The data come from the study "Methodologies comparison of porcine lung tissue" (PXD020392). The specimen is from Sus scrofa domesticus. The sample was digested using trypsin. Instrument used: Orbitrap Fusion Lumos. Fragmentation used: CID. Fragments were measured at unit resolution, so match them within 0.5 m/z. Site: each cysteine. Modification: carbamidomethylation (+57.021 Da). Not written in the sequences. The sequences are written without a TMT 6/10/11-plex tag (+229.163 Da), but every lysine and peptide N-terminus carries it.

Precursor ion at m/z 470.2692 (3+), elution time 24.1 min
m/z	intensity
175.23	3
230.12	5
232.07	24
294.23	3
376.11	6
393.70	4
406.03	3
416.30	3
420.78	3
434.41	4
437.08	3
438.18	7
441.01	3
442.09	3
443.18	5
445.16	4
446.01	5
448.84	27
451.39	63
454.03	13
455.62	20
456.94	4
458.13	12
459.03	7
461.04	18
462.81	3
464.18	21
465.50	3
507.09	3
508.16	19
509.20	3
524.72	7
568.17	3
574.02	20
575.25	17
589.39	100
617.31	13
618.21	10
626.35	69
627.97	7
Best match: KAQDFEGR (99%)
Mods: only the fixed ones | Chemical formula: C56[13C]8H103N15[15N]2O18 | Error: -1.3 ppm | Share of listed intensity explained: 38% | Bond coverage: 3 of 7 | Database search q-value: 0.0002
Labelled peaks:
175.23	3	y1
230.12	5	?
232.07	24	y2
294.23	3	?
376.11	6	?
393.70	4	?
406.03	3	?
416.30	3	?
420.78	3	?
434.41	4	?
437.08	3	?
438.18	7	?
441.01	3	?
442.09	3	?
443.18	5	?
445.16	4	?
446.01	5	?
448.84	27	?
451.39	63	b4^2
454.03	13	?
455.62	20	?
456.94	4	?
458.13	12	?
459.03	7	?
461.04	18	?
462.81	3	?
464.18	21	?
465.50	3	?
507.09	3	?
508.16	19	y4
509.20	3	y4+i
524.72	7	?
568.17	3	?
574.02	20	?
575.25	17	?
589.39	100	b6^2
617.31	13	?
618.21	10	?
626.35	69	?
627.97	7	?